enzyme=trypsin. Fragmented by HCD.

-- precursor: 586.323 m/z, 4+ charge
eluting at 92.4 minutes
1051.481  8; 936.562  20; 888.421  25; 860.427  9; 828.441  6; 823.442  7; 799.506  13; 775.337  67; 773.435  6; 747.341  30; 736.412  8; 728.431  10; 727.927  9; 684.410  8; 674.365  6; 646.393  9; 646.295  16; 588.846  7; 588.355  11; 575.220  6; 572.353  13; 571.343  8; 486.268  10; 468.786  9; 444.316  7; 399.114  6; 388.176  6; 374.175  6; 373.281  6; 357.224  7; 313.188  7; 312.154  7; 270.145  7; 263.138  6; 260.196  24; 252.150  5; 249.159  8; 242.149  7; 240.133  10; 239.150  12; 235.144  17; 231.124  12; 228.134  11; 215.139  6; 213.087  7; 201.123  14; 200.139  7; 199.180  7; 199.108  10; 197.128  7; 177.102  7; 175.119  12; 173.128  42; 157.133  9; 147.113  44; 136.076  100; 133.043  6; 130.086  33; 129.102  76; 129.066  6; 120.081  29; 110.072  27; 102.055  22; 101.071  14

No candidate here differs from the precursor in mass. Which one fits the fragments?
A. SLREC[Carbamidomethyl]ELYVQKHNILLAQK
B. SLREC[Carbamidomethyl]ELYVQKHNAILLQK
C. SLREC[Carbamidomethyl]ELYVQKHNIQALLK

SLREC[Carbamidomethyl]ELYVQKHNIQALLK, option C. Number of matched b and y ions: 14 for A, 14 for B and 17 for C.

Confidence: very high
Peak labels:
Imm-Y: 136.076
y1-H2O: 129.102
b6: 775.337
y1: 147.113
a2: 173.128
y1-NH3: 130.086
a6: 747.341
Imm-H: 110.072
b7: 888.421
y2: 260.196
Imm-E: 102.055
y8: 936.562
YV-CO internal: 235.144
b5: 646.295
Imm-Q: 101.071
b2: 201.123
y7: 799.506
VQ internal: 228.134
y10-NH3++: 588.355
y12++ isotope: 728.431
b4: 486.268
y12++: 727.927
y11++: 646.393
a7: 860.427
y8++: 468.786
b8: 1051.481
VQ-CO internal: 200.139
IQ internal: 242.149
b3: 357.224
IQA internal: 313.188
y4: 444.316
Imm-C(cam): 133.043
YV internal: 263.138
y3: 373.281
REC[Carbamidomethyl]E internal: 575.220
b6++: 388.176